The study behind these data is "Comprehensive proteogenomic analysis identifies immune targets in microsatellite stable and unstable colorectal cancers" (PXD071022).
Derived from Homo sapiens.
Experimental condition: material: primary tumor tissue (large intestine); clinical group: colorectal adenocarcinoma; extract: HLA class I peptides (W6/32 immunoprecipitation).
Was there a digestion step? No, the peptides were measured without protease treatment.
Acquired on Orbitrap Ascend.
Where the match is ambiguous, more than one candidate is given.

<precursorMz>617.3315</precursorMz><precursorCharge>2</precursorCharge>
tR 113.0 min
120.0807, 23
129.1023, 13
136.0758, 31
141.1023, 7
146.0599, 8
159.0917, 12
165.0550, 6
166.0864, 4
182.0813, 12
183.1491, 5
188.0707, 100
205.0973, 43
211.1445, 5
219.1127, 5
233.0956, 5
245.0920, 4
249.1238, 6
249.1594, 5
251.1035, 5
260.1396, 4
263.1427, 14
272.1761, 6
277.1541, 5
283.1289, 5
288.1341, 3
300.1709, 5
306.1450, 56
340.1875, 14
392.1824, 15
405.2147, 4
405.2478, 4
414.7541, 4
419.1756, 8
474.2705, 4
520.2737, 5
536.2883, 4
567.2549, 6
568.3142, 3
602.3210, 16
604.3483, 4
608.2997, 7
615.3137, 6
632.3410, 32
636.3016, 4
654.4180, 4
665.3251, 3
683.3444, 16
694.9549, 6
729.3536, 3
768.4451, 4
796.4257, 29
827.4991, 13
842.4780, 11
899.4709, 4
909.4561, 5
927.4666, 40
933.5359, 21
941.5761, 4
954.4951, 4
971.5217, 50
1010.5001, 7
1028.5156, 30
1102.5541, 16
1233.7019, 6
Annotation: 120.0807 imm(F), 263.1427 y2, 340.1875 int. PLE, 392.1824 y3, 405.2147 b3, 602.3210 y5, 604.3483 a5, 615.3137 b5-NH3, 632.3410 b5, 842.4780 b7, 954.4951 b8-NH3, 971.5217 b8, 1102.5541 b9
Peptide matches: {"KEFNIPLEML": "almost certain"}
Modifications: none | Formula: C57H92N12O16S | Theoretical neutral mass: 1232.6475 Da | Precursor mass error: +0.8 ppm | Explained intensity: 26% | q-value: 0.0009 | From protein: Phosphatidylinositol 4-kinase alpha (PI4KA, P42356) | Residues whose order the peaks leave open: K1-F3, N4-I5, P6-L7
Another precursor seems to contribute: KYIDYLMTW, 2+, precursor 616.81. Ions: 205.0973 y1, 306.1450 y2, 405.2478 b3, 520.2737 b4, 683.3444 b5, 796.4257 b6, 927.4666 b7, 1028.5156 b8